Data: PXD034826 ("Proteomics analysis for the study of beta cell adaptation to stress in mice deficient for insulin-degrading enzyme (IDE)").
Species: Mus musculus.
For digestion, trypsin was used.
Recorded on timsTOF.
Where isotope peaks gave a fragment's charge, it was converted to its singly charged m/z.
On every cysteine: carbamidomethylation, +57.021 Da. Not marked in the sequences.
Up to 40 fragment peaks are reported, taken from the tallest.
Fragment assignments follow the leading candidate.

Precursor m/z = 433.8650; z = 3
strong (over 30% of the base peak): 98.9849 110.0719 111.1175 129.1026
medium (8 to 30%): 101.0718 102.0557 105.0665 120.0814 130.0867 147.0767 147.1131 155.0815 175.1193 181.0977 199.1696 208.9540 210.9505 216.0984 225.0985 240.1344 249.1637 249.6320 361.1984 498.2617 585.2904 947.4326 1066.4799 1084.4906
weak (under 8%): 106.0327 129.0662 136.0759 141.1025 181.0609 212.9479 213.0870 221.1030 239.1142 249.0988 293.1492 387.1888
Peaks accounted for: 175.1193 y1 +R; 361.1984 y2 +W; 498.2617 y3 +H; 249.6320 y3^2; 585.2904 y4 +S; 293.1492 y4^2; 387.1888 y6^2 +ST; 947.4326 y8 +SS; 1084.4906 y9 +H; 216.0984 b2 +SQ; 1066.4799 y9-H2O; 101.0718 Q immonium; 110.0719 H immonium
Top hit: SQHSSSTSHWR
Certainty: 0.99
Modifications: none
Elemental formula: C53H78N20O19
Precursor error: -1.6 ppm
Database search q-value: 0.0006
Neutral mass: 1298.573 Da
Stretches of unproven order: S1-Q2, S6-T7